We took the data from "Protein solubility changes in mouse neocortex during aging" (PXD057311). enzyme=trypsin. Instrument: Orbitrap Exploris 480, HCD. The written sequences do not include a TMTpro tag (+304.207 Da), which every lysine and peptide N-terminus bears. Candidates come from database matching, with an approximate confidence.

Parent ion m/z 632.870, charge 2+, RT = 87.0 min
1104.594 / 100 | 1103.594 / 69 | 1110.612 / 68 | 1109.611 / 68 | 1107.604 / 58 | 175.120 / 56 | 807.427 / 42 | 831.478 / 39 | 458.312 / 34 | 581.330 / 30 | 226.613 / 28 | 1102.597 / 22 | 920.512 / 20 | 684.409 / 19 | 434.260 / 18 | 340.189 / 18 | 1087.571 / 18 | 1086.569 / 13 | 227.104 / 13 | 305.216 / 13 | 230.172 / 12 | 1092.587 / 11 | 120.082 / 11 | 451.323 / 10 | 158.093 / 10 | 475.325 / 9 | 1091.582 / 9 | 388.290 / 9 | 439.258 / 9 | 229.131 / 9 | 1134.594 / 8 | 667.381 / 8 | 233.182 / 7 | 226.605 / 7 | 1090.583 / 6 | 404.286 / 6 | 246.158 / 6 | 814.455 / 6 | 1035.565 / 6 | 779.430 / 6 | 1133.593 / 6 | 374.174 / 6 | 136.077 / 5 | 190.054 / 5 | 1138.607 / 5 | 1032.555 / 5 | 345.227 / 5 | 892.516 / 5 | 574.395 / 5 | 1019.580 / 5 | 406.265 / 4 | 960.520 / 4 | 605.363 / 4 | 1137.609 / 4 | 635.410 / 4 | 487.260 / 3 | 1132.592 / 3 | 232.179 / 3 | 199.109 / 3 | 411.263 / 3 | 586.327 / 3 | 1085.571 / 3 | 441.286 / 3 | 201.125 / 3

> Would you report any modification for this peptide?
No, none.

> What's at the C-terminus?
It is arginine (R).

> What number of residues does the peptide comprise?
Residue count: 8.

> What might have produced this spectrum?
EFPELVAR 99%

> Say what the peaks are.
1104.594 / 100 none | 1103.594 / 69 none | 1110.612 / 68 none | 1109.611 / 68 none | 1107.604 / 58 none | 175.120 / 56 y1 | 807.427 / 42 b4 | 831.478 / 39 y7 | 458.312 / 34 y4 | 581.330 / 30 b2 | 226.613 / 28 none | 1102.597 / 22 none | 920.512 / 20 b5 | 684.409 / 19 y6 | 434.260 / 18 b1 | 340.189 / 18 PEL internal | 1087.571 / 18 none | 1086.569 / 13 none | 227.104 / 13 none | 305.216 / 13 whole tag | 230.172 / 12 none | 1092.587 / 11 none | 120.082 / 11 imm(F) | 451.323 / 10 none | 158.093 / 10 y1-NH3 | 475.325 / 9 none | 1091.582 / 9 none | 388.290 / 9 none | 439.258 / 9 PELV internal | 229.131 / 9 y2-NH3 | 1134.594 / 8 none | 667.381 / 8 y6-NH3 | 233.182 / 7 none | 226.605 / 7 none | 1090.583 / 6 none | 404.286 / 6 none | 246.158 / 6 y2 | 814.455 / 6 y7-NH3 | 1035.565 / 6 none | 779.430 / 6 a4 | 1133.593 / 6 none | 374.174 / 6 FPE internal | 136.077 / 5 none | 190.054 / 5 none | 1138.607 / 5 none | 1032.555 / 5 none | 345.227 / 5 y3 | 892.516 / 5 a5 | 574.395 / 5 none | 1019.580 / 5 b6 | 406.265 / 4 a1 | 960.520 / 4 none | 605.363 / 4 none | 1137.609 / 4 none | 635.410 / 4 none | 487.260 / 3 FPEL internal | 1132.592 / 3 none | 232.179 / 3 none | 199.109 / 3 none | 411.263 / 3 none | 586.327 / 3 none | 1085.571 / 3 none | 441.286 / 3 y4-NH3 | 201.125 / 3 none